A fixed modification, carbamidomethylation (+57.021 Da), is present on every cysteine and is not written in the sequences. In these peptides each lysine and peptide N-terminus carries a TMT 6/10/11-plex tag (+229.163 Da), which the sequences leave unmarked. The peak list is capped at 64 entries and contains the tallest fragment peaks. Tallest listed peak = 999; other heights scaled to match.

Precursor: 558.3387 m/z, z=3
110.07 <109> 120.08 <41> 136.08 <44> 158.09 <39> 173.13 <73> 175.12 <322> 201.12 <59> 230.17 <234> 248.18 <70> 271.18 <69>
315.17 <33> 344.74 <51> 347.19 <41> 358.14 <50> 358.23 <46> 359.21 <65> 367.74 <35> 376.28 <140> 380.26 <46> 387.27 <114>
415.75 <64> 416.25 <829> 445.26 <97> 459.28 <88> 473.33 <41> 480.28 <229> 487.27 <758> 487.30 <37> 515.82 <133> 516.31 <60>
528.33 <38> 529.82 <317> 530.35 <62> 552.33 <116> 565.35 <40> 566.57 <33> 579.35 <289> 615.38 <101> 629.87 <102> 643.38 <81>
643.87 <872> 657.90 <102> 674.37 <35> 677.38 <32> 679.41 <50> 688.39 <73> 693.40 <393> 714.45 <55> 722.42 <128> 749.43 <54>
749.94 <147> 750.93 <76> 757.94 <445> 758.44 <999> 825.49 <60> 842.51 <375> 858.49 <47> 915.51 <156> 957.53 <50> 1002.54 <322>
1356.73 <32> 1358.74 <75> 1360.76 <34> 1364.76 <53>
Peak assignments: b7 2+ at 643.87; b3 2+ at 416.25; b8 2+ at 693.40; y7 at 842.51; y1 at 175.12; b5 2+ at 529.82; b6 2+ at 579.35; cleaved tag at 230.17; b4 2+ at 480.28; b9 2+ at 749.94; precursor-H2O 3+ at 552.33; y3 at 387.27; y9 2+ at 657.90; y5 at 615.38; y2-NH3 at 271.18; b1 at 359.21; y4 at 516.31; y7-NH3 at 825.49; y6 at 714.45; y8 at 957.53; y1-NH3 at 158.09
Sequence: EKDQVVEVLR (99%)
Monoisotopic mass: 1671.9925 Da
Backbone bonds with an ion: 9 of 9
From protein: 2-hydroxyacyl-CoA lyase 2 (ILVBL, A0ABI7ZVR3)
Position in protein: 653-662
Taxon: Felis catus
Observed mass: 1671.994 Da
Residues whose order the peaks leave open: none

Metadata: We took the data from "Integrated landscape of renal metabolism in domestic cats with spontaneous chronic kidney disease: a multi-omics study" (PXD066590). Species of origin: Felis catus. Sample conditions: material: kidney cortex. The digesting enzyme was trypsin. The instrument was Orbitrap Fusion Lumos.